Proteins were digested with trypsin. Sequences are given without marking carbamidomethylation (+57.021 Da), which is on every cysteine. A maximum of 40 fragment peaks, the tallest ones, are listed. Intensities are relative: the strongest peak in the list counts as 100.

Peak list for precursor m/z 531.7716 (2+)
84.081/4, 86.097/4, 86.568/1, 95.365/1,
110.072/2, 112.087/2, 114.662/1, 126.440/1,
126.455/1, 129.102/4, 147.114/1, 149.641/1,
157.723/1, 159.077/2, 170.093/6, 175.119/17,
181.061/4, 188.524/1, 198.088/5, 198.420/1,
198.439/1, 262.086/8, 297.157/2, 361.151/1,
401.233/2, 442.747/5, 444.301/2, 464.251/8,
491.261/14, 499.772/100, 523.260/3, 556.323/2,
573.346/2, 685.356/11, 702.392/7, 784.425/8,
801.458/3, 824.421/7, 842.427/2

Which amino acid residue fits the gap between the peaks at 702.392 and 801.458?
It works out to 99.066, which fits valine (V) (residue mass 99.068).

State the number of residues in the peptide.
Length: 8 residues.

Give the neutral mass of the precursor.
1061.529 Da = 2 × (m/z − 1.00728).

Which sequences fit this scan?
{"NM(+15.99)VEELRR": "secure"}

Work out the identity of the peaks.
y1 at 175.119; y3 at 444.301; y4 at 573.346; y5 at 702.392; y6 at 801.458; y6^2+ at 401.233; b2 at 262.086; b3 at 361.151; y4-NH3 at 556.323; y5-NH3 at 685.356; y6-NH3 at 784.425; b2-CH4SO at 198.088; b3-CH4SO at 297.157; b7-CH4SO at 824.421; prec-CH4SO^2+ at 499.772; prec-NH3^2+ at 523.260; Imm-L/I at 86.097; Imm-R-NH3 at 112.087

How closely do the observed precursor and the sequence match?
theoretical_mz=531.7717; error=-0.1 ppm.